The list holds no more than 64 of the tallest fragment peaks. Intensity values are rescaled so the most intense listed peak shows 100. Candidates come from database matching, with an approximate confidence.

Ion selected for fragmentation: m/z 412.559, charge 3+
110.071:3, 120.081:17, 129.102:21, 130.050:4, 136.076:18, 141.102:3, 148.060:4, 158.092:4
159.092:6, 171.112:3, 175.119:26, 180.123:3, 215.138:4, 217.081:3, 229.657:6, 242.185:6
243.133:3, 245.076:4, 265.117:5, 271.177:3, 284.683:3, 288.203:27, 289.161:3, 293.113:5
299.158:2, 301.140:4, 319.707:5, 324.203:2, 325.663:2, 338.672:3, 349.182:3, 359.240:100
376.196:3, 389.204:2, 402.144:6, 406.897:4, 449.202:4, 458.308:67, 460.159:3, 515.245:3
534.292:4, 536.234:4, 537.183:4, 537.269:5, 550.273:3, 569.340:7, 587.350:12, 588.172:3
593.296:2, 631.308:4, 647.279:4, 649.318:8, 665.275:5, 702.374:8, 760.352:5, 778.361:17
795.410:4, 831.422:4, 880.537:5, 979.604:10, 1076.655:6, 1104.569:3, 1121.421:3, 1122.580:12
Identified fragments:
120.081: imm(F)
158.092: y1-NH3
171.112: VA internal
175.119: y1
180.123: y3^2+
229.657: y4^2+
271.177: y2-NH3
288.203: y2
359.240: y3
458.308: y4
778.361: b7
Suggested sequence: NMLFQGSVALR
Estimated confidence: favoured, 70%
Other possibilities: nothing close
Observed mass: 1234.655 Da

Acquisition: Origin (species): Mus musculus. Sample details: material: CD4+ effector T cells; extract: Strep-Tactin affinity purification of PD-1 complexes. Digestion of the proteins employed trypsin. What were the spectra measured on? Orbitrap Fusion Lumos. Processing: isotope clusters collapsed and converted to charge 1; other peaks left as measured.